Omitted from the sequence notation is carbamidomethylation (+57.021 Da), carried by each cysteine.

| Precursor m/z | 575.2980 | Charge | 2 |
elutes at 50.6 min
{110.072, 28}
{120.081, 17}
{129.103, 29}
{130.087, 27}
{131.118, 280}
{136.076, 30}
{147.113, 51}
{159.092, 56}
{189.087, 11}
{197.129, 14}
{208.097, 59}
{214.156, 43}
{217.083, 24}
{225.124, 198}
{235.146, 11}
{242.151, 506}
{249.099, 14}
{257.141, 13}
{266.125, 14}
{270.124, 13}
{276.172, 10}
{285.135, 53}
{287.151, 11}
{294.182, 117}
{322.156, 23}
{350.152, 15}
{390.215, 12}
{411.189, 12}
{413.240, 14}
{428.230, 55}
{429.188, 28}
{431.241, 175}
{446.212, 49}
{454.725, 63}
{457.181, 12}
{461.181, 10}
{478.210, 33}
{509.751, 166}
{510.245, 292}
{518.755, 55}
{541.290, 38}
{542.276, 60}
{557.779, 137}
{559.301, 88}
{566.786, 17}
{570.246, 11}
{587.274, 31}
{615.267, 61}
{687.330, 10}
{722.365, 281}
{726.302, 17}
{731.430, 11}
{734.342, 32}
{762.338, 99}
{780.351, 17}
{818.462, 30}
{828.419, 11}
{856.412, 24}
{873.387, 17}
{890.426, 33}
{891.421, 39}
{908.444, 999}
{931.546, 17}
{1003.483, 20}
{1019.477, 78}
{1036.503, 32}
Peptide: LQWYQHFK
Conf.: 99%
Chemical formula: C57H76N14O12 | Monoisotopic mass: 1148.5767 Da | Backbone bonds with an ion: 7 of 7 | Protein match: Ribitol-5-phosphate xylosyltransferase 1 (RXYLT1, Q9Y2B1) | Protein's organism: Homo sapiens | Measured neutral mass: 1148.581 Da
Labelled peaks: 908.444 (y6), 242.151 (b2), 510.245 (y7-NH3++), 722.365 (y5), 225.124 (b2-NH3), 431.241 (y3), 294.182 (y2), 559.301 (y4), 1019.477 (y7-NH3), 454.725 (y6++), 615.267 (internal WYQH), 542.276 (y4-NH3), 159.092 (Imm-W), 518.755 (y7++), 428.230 (b3), 285.135 (internal HF), 147.113 (y1), 446.212 (y6-NH3++), 214.156 (a2), 891.421 (y6-NH3), 541.290 (y4-H2O), 478.210 (internal QWY), 1036.503 (y7), 136.076 (Imm-Y), 129.103 (y1-H2O), 110.072 (Imm-H), 429.188 (internal YQH), 130.087 (y1-NH3), 856.412 (b6), 322.156 (internal WY-CO), 1003.483 (b7), 566.786 (p-NH3++), 120.081 (Imm-F), 350.152 (internal WY), 266.125 (internal QH), 257.141 (internal HF-CO), 828.419 (a6), 276.172 (y2-H2O)

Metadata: The sample derives from Homo sapiens. How were the ions fragmented? By HCD.